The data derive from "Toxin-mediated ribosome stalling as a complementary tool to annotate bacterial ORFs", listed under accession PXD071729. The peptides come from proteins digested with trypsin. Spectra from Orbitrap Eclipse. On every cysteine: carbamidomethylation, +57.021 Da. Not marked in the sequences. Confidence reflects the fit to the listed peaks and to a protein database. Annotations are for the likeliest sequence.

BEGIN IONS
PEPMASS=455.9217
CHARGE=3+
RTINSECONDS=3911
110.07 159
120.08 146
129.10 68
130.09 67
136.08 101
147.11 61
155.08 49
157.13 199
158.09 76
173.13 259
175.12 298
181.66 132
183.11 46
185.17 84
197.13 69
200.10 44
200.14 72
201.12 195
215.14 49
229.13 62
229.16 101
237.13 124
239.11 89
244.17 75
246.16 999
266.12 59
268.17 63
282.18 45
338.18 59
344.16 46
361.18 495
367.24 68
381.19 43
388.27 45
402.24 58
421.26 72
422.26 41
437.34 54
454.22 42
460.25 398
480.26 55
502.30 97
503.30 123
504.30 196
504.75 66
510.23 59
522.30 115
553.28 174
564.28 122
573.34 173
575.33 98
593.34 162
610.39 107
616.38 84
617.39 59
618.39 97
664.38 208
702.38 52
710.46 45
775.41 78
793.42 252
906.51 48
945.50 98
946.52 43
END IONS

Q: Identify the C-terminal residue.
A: Arginine, symbol R.

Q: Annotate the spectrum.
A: {"y2": 246.16, "y3": 361.18, "y4": 460.25, "y1": 175.12, "b8": 793.42, "b7": 664.38, "a2": 157.13, "y5": 573.34, "b6": 593.34, "imm(H)": 110.07, "internal VH": 237.13, "b5": 522.30, "b6-H2O": 575.33, "y9": 945.50, "internal HT": 239.11, "b8-H2O": 775.41, "y1-NH3": 158.09, "b4": 421.26, "y2-NH3": 229.13, "internal VHT": 338.18, "y6": 702.38, "b9": 906.51, "y3-NH3": 344.16}

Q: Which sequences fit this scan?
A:
* AIVHTAAELVDAR (confidence 0.99)

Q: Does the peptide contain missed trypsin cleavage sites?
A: Missed cleavages: none.

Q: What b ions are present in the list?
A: b4, b5, b6, b7, b8 and b9.